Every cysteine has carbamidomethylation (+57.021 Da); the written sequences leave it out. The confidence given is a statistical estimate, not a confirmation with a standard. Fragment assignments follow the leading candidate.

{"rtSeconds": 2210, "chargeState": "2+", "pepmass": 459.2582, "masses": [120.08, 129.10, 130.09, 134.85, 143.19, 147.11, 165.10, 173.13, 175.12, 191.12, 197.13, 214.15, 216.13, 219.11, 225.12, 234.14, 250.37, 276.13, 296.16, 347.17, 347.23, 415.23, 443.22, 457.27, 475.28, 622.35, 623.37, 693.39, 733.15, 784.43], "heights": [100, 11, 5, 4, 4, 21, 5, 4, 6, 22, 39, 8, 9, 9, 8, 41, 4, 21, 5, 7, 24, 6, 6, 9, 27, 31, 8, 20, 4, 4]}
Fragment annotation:
imm. F: 120.08
y1-18: 129.10
y1-17: 130.09
y1: 147.11
AF-28 internal: 191.12
a2: 197.13
y2-18: 216.13
AF internal: 219.11
b2: 225.12
y2: 234.14
FQ internal: 276.13
b3: 296.16
AFQ internal: 347.17
y3: 347.23
a4: 415.23
b4: 443.22
y4-18: 457.27
y4: 475.28
y5: 622.35
y6: 693.39
Peptide call: [Glu->pyro-Glu]-ELAFQISK (0.75); something else (0.25)

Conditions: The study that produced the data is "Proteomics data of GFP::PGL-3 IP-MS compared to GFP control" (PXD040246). The specimen is from Caenorhabditis elegans. Sample details: material: embryos; treatment: heat stress (26 °C); extract: GFP-Trap immunoprecipitation. Peptides were produced with trypsin as the protease. Fragment spectra were generated by HCD and measured on Orbitrap Exploris 480.